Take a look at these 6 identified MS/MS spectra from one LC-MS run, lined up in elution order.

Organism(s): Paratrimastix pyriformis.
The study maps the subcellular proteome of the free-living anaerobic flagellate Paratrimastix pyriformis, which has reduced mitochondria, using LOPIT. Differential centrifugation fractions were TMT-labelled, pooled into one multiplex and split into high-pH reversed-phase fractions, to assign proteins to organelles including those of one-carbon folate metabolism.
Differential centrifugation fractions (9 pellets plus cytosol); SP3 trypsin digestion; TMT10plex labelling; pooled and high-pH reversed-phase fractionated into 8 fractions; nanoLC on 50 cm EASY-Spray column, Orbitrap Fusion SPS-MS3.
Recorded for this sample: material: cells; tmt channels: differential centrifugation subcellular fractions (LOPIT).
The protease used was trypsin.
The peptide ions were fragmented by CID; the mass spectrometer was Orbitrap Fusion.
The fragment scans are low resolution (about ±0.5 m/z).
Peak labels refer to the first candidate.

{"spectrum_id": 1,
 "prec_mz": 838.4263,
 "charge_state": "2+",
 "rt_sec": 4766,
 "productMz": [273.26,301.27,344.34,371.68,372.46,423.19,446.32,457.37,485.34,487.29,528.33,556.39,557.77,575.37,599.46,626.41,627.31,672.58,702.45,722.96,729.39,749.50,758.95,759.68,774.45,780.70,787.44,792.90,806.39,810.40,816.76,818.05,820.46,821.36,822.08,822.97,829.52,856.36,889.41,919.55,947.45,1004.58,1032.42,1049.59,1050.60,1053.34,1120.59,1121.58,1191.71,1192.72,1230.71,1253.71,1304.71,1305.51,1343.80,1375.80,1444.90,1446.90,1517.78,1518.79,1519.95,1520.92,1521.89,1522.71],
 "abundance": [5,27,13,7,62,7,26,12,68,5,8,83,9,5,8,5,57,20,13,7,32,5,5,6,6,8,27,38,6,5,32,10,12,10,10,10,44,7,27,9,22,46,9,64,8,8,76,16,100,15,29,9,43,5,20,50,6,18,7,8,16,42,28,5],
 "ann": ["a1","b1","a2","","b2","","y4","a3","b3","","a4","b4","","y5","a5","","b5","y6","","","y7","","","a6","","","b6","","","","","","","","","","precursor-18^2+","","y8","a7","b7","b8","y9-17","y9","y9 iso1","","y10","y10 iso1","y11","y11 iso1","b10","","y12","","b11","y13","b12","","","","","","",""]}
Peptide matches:
  [+229.1629]-AALAAC[+57.0215]C[+57.0215]GPELTGR (0.99)
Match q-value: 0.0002
Protein's organism: Paratrimastix pyriformis

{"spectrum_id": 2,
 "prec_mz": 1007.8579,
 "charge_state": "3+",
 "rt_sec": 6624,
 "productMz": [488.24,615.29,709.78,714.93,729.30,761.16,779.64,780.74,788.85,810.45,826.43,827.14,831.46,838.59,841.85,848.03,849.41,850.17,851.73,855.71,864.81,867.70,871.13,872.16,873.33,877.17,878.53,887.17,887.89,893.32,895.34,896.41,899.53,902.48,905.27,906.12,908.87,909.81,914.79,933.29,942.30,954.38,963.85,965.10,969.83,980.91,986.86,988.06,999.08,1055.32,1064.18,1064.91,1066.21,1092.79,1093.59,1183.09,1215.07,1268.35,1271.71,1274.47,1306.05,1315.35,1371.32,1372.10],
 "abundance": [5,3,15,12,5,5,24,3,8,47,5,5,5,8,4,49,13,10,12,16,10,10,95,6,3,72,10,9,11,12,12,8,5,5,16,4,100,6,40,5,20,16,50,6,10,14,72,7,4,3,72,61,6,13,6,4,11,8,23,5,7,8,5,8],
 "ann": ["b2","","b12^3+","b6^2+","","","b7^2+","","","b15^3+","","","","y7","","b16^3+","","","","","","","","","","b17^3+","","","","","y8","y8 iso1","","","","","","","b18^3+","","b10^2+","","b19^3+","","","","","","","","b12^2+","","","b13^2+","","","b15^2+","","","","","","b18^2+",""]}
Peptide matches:
  [+229.1629]-EEPK[+229.1629]K[+229.1629]EEPVEEDGPM[+15.9949]LSLFD (0.90)
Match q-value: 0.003
Protein's organism: Paratrimastix pyriformis

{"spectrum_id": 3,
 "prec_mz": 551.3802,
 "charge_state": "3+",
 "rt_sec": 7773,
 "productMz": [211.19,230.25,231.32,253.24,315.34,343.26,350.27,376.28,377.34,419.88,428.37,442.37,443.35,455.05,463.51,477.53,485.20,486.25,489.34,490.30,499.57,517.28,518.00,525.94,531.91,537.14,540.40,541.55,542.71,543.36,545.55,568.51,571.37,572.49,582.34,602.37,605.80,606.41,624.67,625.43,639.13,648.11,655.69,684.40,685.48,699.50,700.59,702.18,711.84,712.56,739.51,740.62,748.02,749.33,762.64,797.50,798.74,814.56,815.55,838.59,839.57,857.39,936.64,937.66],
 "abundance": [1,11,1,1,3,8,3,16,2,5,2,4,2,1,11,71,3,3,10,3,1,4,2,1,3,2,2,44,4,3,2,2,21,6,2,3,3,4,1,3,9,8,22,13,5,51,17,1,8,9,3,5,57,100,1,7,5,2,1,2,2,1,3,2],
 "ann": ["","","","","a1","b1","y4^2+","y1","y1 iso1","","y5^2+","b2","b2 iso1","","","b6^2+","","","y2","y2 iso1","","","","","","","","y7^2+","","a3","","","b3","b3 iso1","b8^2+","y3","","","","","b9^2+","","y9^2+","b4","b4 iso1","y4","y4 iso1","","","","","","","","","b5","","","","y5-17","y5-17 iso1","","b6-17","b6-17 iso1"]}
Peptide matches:
  [+229.1629]-LVELIRPLIK[+229.1629] (0.99)
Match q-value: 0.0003
Protein's organism: Paratrimastix pyriformis

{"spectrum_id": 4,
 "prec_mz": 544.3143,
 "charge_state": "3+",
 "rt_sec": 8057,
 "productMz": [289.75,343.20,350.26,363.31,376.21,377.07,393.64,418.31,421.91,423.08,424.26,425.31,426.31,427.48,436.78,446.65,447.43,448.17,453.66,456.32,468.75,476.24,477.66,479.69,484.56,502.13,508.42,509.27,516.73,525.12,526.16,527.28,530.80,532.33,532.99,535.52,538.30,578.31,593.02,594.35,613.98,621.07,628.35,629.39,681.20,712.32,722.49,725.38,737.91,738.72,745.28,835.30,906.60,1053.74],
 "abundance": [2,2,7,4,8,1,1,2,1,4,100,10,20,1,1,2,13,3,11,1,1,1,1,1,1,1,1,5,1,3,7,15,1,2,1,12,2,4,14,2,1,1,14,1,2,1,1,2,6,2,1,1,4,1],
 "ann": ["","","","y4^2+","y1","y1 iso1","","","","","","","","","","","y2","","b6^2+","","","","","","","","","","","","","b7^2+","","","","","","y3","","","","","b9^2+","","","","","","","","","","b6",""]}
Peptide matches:
  [+229.1629]-SLYEIAFMAK[+229.1629] (0.90)
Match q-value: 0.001
Protein's organism: Paratrimastix pyriformis

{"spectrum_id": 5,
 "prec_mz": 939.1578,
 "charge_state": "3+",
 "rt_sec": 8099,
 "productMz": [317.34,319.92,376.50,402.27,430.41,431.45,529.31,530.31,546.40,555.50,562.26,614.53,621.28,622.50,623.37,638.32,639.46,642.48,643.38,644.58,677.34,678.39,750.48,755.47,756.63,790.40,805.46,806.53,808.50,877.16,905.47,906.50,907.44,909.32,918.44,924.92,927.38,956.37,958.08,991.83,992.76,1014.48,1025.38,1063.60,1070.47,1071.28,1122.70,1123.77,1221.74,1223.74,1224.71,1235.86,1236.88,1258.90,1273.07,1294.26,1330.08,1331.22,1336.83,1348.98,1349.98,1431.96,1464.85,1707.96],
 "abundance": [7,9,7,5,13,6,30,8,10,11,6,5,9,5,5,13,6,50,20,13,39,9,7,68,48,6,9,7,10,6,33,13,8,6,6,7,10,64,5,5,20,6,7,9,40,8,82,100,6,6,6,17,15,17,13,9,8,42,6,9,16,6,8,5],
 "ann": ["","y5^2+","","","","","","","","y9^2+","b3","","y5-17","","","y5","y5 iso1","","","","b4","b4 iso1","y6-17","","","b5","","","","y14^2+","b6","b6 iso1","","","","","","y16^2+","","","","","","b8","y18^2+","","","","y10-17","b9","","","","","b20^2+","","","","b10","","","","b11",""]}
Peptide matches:
  [+229.1629]-ANFDIDSAC[+57.0215]LQLETQLEPLRPR (0.99)
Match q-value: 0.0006
Protein's organism: Paratrimastix pyriformis

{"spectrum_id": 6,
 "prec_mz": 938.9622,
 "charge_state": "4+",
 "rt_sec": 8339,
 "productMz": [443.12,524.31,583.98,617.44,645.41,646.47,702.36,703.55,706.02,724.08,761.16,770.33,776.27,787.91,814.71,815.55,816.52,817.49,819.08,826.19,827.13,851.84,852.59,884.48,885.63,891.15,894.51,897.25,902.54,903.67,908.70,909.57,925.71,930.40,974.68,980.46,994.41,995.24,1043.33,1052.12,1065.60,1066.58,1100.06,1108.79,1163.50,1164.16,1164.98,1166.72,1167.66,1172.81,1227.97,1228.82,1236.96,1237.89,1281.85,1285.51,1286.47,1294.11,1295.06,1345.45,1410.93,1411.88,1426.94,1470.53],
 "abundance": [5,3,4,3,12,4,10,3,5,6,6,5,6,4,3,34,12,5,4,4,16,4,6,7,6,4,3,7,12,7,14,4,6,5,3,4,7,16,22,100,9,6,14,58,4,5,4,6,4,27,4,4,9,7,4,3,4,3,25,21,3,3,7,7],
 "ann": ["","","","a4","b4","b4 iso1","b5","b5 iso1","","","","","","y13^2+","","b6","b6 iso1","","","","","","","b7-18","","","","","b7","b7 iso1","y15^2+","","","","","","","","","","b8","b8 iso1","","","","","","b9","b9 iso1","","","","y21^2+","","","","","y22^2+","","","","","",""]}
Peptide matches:
  [+229.1629]-VC[+57.0215]GVGISYTDEQINTAIQEAFAAHRDEIMER (0.90)
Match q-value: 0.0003
Protein's organism: Paratrimastix pyriformis